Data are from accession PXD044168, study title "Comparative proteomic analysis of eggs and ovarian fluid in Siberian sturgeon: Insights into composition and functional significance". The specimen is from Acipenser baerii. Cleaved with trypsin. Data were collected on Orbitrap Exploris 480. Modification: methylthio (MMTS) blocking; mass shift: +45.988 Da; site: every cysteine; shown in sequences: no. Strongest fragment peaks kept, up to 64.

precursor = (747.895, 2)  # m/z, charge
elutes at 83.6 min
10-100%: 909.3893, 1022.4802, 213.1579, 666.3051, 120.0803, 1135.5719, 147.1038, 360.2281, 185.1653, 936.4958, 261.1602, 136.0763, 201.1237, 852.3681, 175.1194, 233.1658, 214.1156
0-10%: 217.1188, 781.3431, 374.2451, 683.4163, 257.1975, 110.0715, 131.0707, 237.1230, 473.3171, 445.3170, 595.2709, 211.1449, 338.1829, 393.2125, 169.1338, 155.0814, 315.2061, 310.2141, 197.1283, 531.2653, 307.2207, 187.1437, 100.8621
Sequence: VLFLLGADAGCITR
Assignment confidence: 99%
Other candidates: none close
Chemical formula: C66H111N17O18S2; Theoretical neutral mass: 1493.7734 Da; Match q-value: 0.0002; Observed mass: 1493.775 Da; Order taken from the database: V1-L2, G10-T13
Identified fragments: 909.39 (y(9)+), 1022.48 (y(10)+), 213.16 (b(2)+), 666.31 (y(6)+), 120.08 (Imm-F), 1135.57 (y(11)+), 360.23 (b(3)+), 185.17 (a(2)+), 261.16 (int(LF)), 852.37 (y(8)+), 175.12 (y(1)+), 233.17 (int(LF-CO)), 781.34 (y(7)+), 374.25 (int(LFL)), 473.32 (b(4)+), 445.32 (a(4)+), 595.27 (y(5)+)